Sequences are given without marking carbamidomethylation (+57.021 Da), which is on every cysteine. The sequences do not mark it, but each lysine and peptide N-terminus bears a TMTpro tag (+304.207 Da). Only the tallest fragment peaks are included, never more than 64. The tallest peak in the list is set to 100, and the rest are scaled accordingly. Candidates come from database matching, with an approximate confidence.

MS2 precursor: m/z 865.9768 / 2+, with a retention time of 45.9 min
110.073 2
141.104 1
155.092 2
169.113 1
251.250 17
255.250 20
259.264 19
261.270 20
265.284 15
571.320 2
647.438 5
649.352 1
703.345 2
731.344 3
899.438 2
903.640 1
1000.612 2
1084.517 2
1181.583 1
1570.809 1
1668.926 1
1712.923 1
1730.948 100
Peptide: EHCPAGQPVK (strong)
Modifications: only the fixed ones
Theoretical neutral mass: 1729.9431 Da
Intensity explained: 55%
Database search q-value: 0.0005
Residues the ladder does not order: P4-A5, G6-Q7, V9-K10
Fragment annotation:
m/z 110.073: imm(H)
m/z 571.320: b2
m/z 647.438: y3
m/z 649.352: y9^2
m/z 703.345: a3
m/z 731.344: b3
m/z 899.438: b5
m/z 1000.612: y7
m/z 1084.517: b7
m/z 1181.583: b8
m/z 1730.948: precursor

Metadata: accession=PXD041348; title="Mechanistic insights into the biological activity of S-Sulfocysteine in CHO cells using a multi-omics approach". Sample organism: Cricetulus griseus. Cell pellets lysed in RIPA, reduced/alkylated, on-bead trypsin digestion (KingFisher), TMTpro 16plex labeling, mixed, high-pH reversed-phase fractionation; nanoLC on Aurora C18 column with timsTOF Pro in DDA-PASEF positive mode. Sample conditions: run type: fraction series; strain: CHO-K1 GS; material: cells; extract: tryptic peptides, high pH reversed-phase fraction; fraction: fraction 2. The peptides come from proteins digested with trypsin. MS/MS acquired on timsTOF Pro.